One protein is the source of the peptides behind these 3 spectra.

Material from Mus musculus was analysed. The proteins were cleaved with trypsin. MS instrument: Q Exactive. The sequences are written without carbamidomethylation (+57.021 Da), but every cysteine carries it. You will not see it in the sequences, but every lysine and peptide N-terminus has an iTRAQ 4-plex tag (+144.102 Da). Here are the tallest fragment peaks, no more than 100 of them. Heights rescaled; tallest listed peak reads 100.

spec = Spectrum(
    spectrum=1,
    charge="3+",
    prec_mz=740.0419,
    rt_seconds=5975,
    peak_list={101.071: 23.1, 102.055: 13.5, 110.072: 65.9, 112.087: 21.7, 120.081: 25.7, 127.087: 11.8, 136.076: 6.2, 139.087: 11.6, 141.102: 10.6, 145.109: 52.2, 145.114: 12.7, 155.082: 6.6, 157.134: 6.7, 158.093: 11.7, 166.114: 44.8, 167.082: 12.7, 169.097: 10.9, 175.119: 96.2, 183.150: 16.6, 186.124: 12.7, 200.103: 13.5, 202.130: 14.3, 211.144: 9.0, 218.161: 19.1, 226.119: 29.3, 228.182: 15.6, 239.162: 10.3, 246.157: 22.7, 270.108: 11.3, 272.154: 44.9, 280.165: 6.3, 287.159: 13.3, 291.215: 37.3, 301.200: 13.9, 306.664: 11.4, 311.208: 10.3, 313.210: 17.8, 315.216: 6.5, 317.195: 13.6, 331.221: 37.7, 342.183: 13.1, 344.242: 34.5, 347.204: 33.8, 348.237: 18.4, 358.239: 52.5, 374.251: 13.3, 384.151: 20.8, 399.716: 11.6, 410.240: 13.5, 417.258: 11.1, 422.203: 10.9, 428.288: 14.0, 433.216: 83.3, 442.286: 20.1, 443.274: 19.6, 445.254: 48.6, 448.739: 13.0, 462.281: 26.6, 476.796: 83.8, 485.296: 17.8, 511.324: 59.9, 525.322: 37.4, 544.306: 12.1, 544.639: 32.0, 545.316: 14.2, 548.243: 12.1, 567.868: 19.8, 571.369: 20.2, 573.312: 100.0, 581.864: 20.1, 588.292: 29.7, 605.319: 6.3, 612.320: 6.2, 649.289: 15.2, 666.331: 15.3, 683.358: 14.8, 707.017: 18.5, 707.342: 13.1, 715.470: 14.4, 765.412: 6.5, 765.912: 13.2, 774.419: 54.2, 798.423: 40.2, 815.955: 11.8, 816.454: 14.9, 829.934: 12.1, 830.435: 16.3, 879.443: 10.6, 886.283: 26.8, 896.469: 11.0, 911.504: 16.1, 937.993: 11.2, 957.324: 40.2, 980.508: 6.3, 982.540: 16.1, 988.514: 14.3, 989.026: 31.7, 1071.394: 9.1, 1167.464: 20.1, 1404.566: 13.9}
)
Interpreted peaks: 175.119 y1; 331.221 y2; 166.114 y2++; 272.154 y4++; 246.157 b1; 317.195 b2; 445.254 b3; 573.312 b4; 798.423 b7; 911.504 b8; 982.540 b9; 158.093 y1-NH3; 313.210 y2-H2O; 612.320 y5-H3PO4; 306.664 y5-H3PO4++; 683.358 y6-H3PO4; 342.183 y6-H3PO4++; 896.469 y8-H3PO4; 448.739 y8-H3PO4++; 605.319 y11-H3PO4++; 774.419 y15-H3PO4++; 937.993 y18-H3PO4++; 218.161 a1; 417.258 a3; 545.316 a4; 226.119 PAG internal; 410.240 PAGLA internal; 101.071 immonium Q; 102.055 immonium E; 112.087 immonium R-NH3; 145.109 intact tag
Sequences that fit:
* TAQQPAGLALENVAS[+79.9663]PDRR [very strong]

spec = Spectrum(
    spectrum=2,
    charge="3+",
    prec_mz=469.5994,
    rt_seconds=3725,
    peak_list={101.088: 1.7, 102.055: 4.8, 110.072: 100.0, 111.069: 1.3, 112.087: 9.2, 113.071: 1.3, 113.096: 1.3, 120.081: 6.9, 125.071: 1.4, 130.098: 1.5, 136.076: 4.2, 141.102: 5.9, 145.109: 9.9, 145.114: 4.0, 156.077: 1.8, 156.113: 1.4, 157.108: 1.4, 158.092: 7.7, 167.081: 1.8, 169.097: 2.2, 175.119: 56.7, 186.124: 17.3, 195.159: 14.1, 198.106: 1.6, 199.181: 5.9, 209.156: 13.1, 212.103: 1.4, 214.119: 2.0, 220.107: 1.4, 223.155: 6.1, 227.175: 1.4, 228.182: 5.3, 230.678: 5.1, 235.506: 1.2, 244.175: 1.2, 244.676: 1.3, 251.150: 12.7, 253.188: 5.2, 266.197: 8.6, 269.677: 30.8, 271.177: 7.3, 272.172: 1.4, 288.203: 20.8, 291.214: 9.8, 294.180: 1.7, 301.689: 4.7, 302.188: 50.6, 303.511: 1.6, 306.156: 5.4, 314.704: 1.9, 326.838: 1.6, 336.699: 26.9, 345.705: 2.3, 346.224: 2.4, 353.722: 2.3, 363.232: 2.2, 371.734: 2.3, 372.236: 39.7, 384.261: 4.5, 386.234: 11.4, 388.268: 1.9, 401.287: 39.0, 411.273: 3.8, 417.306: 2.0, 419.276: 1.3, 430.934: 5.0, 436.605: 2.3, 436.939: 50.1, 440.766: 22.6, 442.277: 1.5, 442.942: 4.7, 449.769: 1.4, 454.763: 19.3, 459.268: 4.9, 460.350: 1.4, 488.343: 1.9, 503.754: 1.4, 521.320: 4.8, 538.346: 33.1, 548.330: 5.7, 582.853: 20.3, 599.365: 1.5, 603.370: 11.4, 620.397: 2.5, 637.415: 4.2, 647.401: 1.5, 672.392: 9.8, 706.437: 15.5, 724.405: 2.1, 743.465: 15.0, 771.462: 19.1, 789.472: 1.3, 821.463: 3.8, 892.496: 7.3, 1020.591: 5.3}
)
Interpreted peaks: 175.119 y1; 288.203 y2; 401.287 y3; 538.346 y4; 269.677 y4++; 637.415 y5; 417.306 b1; 209.156 b1++; 488.343 b2; 244.676 b2++; 603.370 b3; 302.188 b3++; 503.754 b6++; 157.108 y1-H2O; 158.092 y1-NH3; 271.177 y2-NH3; 384.261 y3-NH3; 521.320 y4-NH3; 706.437 y6-H3PO4; 353.722 y6-H3PO4++; 821.463 y7-H3PO4; 892.496 y8-H3PO4; 672.392 b4-H3PO4; 336.699 b4-H3PO4++; 771.462 b5-H3PO4; 386.234 b5-H3PO4++; 454.763 b6-H3PO4++; 460.350 a2; 436.939 precursor-H3PO4+++; 199.181 LI-CO internal; 223.155 HL-CO internal; 227.175 LI internal; 251.150 HL internal; 110.072 immonium H; 112.087 immonium R-NH3; 145.109 intact tag
Sequences that fit:
* KADS[+79.9663]VHLIR [very strong]

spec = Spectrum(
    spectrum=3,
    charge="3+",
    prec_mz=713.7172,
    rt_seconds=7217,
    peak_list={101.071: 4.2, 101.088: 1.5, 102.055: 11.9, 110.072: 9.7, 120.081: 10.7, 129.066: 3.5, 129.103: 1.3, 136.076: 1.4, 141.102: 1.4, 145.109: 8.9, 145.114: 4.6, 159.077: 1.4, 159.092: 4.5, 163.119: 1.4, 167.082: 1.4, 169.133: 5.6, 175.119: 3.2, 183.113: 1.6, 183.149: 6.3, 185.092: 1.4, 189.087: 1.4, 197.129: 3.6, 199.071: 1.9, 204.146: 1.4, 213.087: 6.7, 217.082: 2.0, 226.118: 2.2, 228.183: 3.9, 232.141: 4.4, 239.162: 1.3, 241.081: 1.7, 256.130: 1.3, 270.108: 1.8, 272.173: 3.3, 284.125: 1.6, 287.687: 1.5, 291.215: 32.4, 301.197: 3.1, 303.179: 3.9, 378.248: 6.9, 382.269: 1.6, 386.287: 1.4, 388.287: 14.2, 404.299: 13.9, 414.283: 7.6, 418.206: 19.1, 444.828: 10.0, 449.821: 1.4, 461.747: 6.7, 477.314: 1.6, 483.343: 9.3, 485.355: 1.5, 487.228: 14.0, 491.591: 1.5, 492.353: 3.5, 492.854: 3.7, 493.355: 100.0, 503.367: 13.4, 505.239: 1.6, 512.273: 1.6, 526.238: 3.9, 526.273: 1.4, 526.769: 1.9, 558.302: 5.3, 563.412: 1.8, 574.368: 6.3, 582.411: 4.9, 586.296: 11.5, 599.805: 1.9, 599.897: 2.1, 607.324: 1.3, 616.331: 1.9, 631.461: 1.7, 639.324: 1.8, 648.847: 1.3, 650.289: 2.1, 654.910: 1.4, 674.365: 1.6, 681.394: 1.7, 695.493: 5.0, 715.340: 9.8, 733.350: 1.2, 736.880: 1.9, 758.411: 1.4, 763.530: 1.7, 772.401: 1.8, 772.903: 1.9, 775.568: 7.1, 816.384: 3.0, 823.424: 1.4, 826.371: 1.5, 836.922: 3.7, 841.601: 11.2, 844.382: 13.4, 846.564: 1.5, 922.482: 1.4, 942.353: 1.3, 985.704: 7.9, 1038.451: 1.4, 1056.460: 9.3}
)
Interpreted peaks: 291.215 y1; 404.299 y2; 503.367 y3; 775.568 y4; 388.287 y4++; 444.828 y5++; 985.704 y6; 493.355 y6++; 232.141 b1; 303.179 b2; 418.206 b3; 942.353 b7; 386.287 y2-H2O; 485.355 y3-H2O; 654.910 y9-H2O++; 487.228 b4-H3PO4; 586.296 b5-H3PO4; 715.340 b6-H3PO4; 844.382 b7-H3PO4; 1056.460 b9-H3PO4; 204.146 a1; 185.092 PD-CO internal; 213.087 PD internal; 483.343 PLK internal; 582.411 PLKV internal; 695.493 PLKVI internal; 102.055 immonium E; 145.109 intact tag
Sequences that fit:
* SADS[+79.9663]VEEPDPLKVIK [very strong]

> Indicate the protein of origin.
Junctional cadherin 5-associated protein (Jcad, Q5DTX6).

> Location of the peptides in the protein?
TAQQPAGLALENVASPDRR (874-892), KADSVHLIR (1220-1228), SADSVEEPDPLKVIK (1245-1259).

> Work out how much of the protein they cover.
Covered: 43 of 1320 residues = 3%.